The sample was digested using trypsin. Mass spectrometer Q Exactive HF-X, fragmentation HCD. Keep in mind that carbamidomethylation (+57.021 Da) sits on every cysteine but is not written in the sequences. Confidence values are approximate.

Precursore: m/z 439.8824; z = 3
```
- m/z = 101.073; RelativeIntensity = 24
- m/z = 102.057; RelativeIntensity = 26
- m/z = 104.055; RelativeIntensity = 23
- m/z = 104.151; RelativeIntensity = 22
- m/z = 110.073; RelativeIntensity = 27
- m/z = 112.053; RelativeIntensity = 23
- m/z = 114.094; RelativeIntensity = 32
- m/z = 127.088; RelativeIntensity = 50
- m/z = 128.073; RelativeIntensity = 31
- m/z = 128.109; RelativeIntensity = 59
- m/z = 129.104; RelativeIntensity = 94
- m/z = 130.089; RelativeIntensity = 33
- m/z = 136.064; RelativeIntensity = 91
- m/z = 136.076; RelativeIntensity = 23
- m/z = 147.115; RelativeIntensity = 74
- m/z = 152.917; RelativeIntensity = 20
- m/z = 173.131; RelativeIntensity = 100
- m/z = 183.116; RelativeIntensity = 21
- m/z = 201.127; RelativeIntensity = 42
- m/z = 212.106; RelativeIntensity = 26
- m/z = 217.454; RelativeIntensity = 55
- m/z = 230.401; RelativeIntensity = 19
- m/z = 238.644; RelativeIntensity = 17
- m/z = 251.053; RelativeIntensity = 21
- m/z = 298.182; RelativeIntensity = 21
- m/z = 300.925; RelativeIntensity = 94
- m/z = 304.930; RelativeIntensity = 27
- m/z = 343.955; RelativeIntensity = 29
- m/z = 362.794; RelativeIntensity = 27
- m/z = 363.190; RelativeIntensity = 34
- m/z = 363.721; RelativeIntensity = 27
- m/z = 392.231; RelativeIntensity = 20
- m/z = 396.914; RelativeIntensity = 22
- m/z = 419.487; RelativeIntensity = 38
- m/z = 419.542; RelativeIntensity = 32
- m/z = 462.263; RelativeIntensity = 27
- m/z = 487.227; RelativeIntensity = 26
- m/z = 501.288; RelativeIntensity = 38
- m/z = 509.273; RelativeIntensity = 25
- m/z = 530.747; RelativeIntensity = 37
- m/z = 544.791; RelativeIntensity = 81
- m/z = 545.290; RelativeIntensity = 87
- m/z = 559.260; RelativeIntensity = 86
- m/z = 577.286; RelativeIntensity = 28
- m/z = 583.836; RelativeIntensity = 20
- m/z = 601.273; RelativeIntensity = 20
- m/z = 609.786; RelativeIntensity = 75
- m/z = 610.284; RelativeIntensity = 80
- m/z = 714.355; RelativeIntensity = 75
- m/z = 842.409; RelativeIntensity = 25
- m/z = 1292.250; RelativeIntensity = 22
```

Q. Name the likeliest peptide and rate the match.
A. VTGSMQHDVSEK
Estimated confidence: 99%

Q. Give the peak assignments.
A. [(147.12, "y1"), (363.19, "y3"), (462.26, "y4"), (577.29, "y5"), (714.36, "y6"), (842.41, "y7"), (487.23, "y8^2"), (530.75, "y9^2"), (559.26, "y10^2"), (609.79, "y11^2"), (201.13, "b2"), (129.10, "y1-18"), (130.09, "y1-17"), (601.27, "y11-17^2"), (183.12, "b2-18"), (173.13, "a2"), (101.07, "imm Q"), (102.06, "imm E"), (104.06, "imm M"), (110.07, "imm H"), (610.28, "y11^2 isotope")]

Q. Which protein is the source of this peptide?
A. Lipoprotein (CNY62_07425, A0A1D2L5A6, Brochothrix thermosphacta), residues 75 to 86; number of other genes with the same peptide: 1.

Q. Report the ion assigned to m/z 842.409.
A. m/z 842.409: y7, the last 7 residues (QHDVSEK), charge 1+.

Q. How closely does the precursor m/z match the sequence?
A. The error is +16.9 ppm, given a calculated m/z of 439.8750.